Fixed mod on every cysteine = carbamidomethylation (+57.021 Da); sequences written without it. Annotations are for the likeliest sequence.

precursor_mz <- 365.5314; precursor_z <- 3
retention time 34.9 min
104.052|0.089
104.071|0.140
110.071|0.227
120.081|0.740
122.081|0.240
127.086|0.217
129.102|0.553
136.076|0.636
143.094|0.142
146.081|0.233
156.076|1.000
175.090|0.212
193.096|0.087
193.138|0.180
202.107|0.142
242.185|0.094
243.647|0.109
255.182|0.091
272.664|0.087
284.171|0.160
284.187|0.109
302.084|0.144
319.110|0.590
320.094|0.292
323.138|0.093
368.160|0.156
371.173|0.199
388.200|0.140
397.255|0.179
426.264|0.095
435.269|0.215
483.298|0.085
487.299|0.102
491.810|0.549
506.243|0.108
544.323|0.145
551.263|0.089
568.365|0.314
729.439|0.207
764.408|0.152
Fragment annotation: 156.076 (y1), 284.171 (y2), 397.255 (y3), 544.323 (y4), 272.664 (y4++), 764.408 (y6), 388.200 (b4), 551.263 (b5), 371.173 (b4-NH3), 242.185 (internal-LK), 368.160 (internal-GYF), 104.052 (imm(M)), 110.071 (imm(H)), 120.081 (imm(F)), 136.076 (imm(Y))
Assignment: KAMGYFLKH
Chance of being right: 0.99
Could also be: none
Mods: none
Molecular formula: C52H79N13O11S
Precursor mass error: -1.7 ppm
Share of listed intensity explained: 44%
Backbone bonds with an ion: 6 of 8
Protein's organism: Homo sapiens

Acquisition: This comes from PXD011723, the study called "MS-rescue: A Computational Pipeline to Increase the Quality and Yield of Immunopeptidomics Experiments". The sample was sourced from Homo sapiens. Note that the peptides were measured with no protease digestion. Instrument: Orbitrap Fusion Lumos.